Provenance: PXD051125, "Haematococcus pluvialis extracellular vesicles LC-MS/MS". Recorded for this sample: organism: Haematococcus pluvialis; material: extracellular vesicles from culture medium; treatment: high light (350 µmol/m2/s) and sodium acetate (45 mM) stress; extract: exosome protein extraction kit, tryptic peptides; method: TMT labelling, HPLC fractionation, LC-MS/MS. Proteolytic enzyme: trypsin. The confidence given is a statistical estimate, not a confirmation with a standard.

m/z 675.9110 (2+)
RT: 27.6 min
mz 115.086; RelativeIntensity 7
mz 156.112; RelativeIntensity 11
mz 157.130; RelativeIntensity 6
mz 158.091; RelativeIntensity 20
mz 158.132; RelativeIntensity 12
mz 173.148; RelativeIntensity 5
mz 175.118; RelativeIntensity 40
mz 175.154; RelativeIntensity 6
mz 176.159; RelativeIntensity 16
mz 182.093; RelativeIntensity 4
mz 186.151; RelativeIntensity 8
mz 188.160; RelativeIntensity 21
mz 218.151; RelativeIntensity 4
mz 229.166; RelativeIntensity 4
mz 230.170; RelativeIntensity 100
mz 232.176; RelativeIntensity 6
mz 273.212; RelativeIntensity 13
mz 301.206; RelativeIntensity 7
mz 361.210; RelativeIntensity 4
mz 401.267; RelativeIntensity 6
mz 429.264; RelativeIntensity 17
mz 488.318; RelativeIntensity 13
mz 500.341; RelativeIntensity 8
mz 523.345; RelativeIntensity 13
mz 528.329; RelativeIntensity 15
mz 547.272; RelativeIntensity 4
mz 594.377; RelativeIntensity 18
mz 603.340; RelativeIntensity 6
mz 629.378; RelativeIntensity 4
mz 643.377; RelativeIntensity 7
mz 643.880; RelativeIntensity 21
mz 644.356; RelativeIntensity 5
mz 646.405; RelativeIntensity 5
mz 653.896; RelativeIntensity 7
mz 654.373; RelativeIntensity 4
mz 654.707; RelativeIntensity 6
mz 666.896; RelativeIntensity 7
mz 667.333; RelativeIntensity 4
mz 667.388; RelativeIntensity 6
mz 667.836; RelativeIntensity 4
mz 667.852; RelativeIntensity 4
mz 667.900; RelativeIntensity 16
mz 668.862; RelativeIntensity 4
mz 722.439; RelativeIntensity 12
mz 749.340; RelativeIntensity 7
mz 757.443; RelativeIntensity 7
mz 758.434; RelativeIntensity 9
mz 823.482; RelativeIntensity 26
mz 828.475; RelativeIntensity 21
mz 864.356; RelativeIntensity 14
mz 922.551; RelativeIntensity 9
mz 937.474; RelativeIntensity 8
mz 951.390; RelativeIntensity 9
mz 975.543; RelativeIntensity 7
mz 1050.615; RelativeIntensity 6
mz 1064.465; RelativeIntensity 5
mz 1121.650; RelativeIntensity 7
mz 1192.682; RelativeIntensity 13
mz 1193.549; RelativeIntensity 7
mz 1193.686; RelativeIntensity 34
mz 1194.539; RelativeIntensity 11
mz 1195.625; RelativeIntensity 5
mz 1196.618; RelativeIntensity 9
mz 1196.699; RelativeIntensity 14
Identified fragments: y2 at 523.345, y3 at 594.377, y4 at 722.439, y5 at 823.482, y6 at 922.551, y7 at 1050.615, b1 at 301.206, b2 at 429.264, b3 at 528.329, b4 at 629.378, b5 at 757.443, b6 at 828.475, b7 at 975.543, a1 at 273.212, a2 at 401.267, a3 at 500.341, parent-H2O(2+) at 666.896, parent-NH3(2+) at 667.388, whole tag at 230.170
Candidate: (+229.16)-AQVTQAFK(+229.16)
Posterior probability: 99%
Modified residues: a TMT 6/10/11-plex tag on the N-terminus and a TMT 6/10/11-plex tag on K8
Formula: C56[13C]8H105N13[15N]2O16
Theoretical neutral mass: 1349.8073 Da
Intensity explained: 41%
Cleavages seen: 7 of 7
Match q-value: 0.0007
Source protein: FAD-binding PCMH-type domain-containing protein (HaLaN_18248, A0A699ZGF7)